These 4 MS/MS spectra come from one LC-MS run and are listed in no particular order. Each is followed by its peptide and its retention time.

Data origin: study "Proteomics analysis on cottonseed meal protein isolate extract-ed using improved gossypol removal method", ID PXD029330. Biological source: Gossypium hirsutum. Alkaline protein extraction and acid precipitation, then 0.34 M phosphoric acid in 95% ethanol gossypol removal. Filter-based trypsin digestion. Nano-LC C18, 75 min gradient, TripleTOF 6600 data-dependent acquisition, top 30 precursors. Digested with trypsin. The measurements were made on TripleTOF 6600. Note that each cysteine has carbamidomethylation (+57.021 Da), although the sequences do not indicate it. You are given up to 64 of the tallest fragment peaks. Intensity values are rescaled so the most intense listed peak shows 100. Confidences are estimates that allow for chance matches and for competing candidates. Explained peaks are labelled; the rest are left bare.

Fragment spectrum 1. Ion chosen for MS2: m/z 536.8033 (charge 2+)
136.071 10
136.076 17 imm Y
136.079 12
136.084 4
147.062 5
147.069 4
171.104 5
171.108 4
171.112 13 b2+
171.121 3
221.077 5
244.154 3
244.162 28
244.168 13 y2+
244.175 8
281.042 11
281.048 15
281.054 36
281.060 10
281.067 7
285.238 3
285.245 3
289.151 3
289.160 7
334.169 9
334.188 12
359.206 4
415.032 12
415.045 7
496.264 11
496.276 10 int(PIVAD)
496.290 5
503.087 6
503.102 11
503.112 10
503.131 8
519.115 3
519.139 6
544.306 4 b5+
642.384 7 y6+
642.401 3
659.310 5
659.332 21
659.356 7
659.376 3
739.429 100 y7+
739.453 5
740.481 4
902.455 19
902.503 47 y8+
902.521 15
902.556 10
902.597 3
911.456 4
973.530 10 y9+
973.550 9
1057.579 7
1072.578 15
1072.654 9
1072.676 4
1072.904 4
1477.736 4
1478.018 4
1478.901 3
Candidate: VAYPIVADPK, very high
Eluted at 36.3 min

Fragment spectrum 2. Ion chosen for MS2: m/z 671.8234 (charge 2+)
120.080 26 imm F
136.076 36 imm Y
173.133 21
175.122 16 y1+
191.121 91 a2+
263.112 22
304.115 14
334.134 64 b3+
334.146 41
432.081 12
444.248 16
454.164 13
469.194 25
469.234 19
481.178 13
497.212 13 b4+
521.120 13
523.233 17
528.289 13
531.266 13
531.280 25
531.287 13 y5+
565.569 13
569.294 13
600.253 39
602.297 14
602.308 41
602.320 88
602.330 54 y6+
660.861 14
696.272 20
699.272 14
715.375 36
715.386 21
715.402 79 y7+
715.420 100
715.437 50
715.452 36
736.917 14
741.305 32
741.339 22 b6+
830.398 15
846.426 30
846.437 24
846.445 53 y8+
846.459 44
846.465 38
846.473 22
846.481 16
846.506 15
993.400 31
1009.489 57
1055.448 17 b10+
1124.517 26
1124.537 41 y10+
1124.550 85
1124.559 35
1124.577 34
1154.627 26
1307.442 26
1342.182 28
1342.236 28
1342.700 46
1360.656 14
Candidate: AFDYMLAGEGIR, very high
Eluted at 55.9 min

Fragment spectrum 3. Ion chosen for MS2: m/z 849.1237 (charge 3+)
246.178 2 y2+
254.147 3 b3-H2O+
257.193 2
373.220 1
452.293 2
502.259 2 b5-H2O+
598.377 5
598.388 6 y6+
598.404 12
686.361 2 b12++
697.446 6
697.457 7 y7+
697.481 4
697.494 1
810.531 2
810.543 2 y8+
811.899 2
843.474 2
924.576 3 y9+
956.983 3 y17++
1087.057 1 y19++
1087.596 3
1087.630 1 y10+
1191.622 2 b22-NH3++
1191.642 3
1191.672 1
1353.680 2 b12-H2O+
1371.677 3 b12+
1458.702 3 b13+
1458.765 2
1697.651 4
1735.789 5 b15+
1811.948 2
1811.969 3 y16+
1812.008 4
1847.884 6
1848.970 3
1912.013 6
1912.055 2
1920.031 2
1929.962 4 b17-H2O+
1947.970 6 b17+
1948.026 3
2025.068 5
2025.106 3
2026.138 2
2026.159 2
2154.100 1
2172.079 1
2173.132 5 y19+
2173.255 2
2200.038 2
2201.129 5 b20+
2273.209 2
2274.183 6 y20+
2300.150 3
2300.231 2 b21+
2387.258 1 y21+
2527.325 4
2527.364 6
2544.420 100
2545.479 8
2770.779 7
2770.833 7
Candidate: GTLTFLTHENKESYNIVPGVVVK, very high
Eluted at 55.7 min

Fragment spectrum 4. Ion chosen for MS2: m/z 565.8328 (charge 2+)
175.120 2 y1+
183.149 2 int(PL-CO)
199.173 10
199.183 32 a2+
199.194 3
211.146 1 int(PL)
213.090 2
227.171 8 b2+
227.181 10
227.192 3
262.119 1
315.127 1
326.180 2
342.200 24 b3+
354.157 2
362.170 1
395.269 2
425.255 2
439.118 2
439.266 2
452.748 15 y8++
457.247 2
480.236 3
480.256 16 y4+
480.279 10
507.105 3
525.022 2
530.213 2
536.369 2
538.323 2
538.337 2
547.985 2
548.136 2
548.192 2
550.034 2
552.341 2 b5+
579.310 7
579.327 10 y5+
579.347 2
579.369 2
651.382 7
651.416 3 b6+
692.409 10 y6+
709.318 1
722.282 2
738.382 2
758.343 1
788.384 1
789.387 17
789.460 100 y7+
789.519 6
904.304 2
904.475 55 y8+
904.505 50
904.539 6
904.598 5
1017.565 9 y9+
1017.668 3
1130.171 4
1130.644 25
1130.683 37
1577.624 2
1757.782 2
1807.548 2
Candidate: LLDPLVSAFR, very high
Eluted at 62.9 min